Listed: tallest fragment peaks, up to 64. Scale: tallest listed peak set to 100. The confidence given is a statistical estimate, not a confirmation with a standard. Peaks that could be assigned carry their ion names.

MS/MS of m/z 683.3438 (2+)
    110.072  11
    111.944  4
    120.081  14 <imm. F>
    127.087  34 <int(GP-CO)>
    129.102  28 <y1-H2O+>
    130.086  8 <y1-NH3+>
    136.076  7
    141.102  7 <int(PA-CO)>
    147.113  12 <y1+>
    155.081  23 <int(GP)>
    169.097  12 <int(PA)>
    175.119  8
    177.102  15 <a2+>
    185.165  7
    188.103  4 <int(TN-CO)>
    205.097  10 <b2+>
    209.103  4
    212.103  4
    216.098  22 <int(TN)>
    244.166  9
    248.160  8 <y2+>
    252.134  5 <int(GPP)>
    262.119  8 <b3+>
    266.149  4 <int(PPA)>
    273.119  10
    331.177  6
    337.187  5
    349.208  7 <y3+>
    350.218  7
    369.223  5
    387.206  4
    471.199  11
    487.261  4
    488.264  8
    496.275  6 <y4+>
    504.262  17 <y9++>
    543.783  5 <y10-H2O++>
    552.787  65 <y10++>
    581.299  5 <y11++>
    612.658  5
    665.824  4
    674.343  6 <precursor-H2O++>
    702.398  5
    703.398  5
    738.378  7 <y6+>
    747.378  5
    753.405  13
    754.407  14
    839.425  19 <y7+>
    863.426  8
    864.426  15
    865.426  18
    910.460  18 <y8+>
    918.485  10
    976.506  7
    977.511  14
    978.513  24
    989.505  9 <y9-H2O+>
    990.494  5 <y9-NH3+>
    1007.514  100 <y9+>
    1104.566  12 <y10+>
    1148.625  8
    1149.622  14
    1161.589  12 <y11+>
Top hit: GFGPPATNQFTTK, 0.99
Chemical formula: C62H92N16O19
Calculated monoisotopic mass: 1364.6725 Da
Precursor mass error: +0.4 ppm
Intensity explained: 64%
Bond coverage: 10 of 12
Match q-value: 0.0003
Protein match: Receptor-type tyrosine-protein phosphatase mu (PTPRM, P28827)
Taxon: Homo sapiens
Stretches of unproven order: G1-F2, N8-Q9

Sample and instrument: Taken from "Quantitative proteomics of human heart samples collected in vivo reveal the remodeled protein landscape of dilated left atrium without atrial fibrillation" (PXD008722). The origin of the sample is Homo sapiens. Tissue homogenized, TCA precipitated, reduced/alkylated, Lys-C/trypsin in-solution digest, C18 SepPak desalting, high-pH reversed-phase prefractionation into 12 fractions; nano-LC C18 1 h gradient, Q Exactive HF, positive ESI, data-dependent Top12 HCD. Sample details: material: right atrium biopsy; clinical group: mitral valve regurgitation; fraction: 7. Protease: trypsin. Fragmentation type: HCD.